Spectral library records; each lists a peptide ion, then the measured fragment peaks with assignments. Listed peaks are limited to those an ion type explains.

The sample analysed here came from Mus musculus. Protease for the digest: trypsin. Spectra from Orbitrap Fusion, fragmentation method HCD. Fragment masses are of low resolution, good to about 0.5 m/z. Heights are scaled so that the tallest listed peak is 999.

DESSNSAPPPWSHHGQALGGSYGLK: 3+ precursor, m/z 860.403
BEGIN PEAKS
129.1/51 "y1-H2O"
147.1/40 "y1"
217.1/37 "a2"
245.1/59 "b2"
304.3/24 "a3"
314.2/25 "b3-H2O"
317.3/19 "y3"
332.2/27 "b3"
401.2/27 "b4-H2O"
620.3/43 "b6"
674.3/32 "b7-NH3"
681.5/30 "y7"
706.6/29 "y14++"
794.6/24 "y8"
838.9/138 "y16-H2O++"
848.1/120 "y16++"
854.4/102 "parent-H2O+++"
896.7/290 "y17++"
945.2/999 "y18++"
980.7/118 "y19++"
1132.4/90 "b22++"
END PEAKS
Match probability: 99%